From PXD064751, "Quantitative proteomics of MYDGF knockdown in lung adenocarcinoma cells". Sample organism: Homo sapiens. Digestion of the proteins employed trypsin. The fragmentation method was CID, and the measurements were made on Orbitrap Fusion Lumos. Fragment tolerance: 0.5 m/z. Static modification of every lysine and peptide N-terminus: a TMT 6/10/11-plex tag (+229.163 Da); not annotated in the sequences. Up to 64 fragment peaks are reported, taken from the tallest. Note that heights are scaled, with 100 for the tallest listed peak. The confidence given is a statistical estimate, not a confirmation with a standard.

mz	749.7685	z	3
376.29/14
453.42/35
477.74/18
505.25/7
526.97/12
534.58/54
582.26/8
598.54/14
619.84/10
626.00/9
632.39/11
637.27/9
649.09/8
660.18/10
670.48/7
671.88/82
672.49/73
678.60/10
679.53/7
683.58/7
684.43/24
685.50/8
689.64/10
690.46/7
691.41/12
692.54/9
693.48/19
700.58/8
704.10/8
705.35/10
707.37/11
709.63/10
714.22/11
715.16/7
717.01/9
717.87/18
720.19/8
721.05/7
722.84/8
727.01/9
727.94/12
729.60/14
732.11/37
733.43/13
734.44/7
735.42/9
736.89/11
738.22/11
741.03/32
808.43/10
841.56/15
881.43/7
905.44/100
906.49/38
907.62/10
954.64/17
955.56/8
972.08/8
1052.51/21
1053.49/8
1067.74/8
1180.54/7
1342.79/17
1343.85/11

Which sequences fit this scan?
* LNLLTGLLQFPPELM[+15.9949]FR - confident, 99%

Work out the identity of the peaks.
mz,ion
582.26,y_4
808.43,y_6
905.44,y_7
453.42,y_7(2+)
1052.51,y_8
526.97,y_8(2+)
1180.54,y_9
704.10,y_11(2+)
732.11,y_12(2+)
683.58,b_4
841.56,b_6
954.64,b_7
1067.74,b_8
534.58,b_8(2+)
598.54,b_9(2+)
1342.79,b_10
671.88,b_10(2+)
906.49,y_7 iso1
955.56,b_7 iso1
1053.49,y_8 iso1
1343.85,b_10 iso1

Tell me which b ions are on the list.
b4, b6, b7, b8, b9 and b10.

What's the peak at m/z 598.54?
The annotation at m/z 598.54 is b_9(2+), which stands for the first 9 residues (LNLLTGLLQ), charge 2+.